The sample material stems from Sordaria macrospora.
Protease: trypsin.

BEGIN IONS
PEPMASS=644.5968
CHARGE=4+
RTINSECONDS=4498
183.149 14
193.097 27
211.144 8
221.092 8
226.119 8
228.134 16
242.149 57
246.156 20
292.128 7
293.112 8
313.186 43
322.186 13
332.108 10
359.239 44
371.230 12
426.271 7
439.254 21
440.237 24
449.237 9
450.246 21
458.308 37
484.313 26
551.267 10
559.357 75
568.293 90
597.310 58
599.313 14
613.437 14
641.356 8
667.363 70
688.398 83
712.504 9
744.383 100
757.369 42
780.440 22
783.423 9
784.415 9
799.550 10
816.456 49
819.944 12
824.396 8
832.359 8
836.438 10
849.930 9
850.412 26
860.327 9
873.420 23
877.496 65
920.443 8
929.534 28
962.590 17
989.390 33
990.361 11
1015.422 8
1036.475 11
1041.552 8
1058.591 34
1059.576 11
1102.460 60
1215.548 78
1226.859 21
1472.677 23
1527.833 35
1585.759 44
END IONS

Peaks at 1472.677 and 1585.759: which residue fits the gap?
Here the gap is 113.082, a match for leucine or isoleucine (L/I) with its residue mass of 113.084.

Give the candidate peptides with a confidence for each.
DAEGRSDEEILKEILPLVQQHR
Probability correct: 0.90
Other contenders: nothing close

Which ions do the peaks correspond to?
- y3, 440.237
- y4, 568.293
- y5, 667.363
- y6, 780.440
- y7, 877.496
- y7^2, 439.254
- b8, 860.327
- b9, 989.390
- b10, 1102.460
- b11, 1215.548
- b13, 1472.677
- b14, 1585.759
- b15^2, 849.930
- b16^3, 599.313
- y4-17, 551.267
- int(SDE), 332.108
- int(LKE), 371.230
- int(EILK), 484.313

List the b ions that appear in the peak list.
b8, b9, b10, b11, b13, b14, b15 and b16.

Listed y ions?
y3, y4, y5, y6 and y7.